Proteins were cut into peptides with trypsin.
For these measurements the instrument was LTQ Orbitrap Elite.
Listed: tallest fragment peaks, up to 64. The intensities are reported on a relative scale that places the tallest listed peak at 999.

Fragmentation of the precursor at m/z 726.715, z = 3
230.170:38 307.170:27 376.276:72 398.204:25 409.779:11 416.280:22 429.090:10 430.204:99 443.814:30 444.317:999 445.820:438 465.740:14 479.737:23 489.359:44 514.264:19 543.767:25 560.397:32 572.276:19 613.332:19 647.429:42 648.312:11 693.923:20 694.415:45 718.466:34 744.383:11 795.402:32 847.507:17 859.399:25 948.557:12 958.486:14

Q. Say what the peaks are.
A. y1 +K(tmt) = 376.276, y2 +I = 489.359, y3 +A = 560.397, y4 +S = 647.429, y5 +A = 718.466, y6 +E = 847.507, y7 +T = 948.557, b2 +(tmt)-M(ox)H = 514.264, b3 +V = 613.332, b3++ = 307.170, b5 +MD = 859.399, b5++ = 430.204, b6++ +V = 479.737, b7++ +Q = 543.767, b8++ +G = 572.276, b5-CH4SO = 795.402, tag ion = 230.170

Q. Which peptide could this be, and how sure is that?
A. (tmt)-M(ox)HVMDVQGSTEASAIK(tmt) (confident)

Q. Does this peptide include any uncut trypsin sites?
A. Missed sites: 0.

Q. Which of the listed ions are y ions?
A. y1, y2, y3, y4, y5, y6 and y7.